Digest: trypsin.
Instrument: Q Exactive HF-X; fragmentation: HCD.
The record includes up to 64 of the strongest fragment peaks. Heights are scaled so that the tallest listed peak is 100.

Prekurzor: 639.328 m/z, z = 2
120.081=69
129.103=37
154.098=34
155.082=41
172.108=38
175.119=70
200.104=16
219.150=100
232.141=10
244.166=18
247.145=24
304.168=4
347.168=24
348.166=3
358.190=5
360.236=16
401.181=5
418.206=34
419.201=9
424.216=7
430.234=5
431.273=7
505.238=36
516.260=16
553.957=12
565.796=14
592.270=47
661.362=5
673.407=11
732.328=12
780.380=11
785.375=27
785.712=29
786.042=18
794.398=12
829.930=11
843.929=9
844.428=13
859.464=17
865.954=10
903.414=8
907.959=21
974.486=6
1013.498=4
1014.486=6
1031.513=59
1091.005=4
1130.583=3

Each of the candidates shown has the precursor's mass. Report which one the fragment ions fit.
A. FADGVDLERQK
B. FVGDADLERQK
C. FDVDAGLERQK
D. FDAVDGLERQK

Select B (FVGDADLERQK).

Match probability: 0.99
Marked peaks: y3+ 431.273; y5+ 673.407; y7+ 859.464; y7++ 430.234; y8+ 974.486; y9+ 1031.513; y9++ 516.260; y10+ 1130.583; y10++ 565.796; b2+ 247.145; b3+ 304.168; y1-H2O+ 129.103; y9-H2O+ 1013.498; y9-NH3+ 1014.486; b4-H2O+ 401.181; a2+ 219.150; imm F 120.081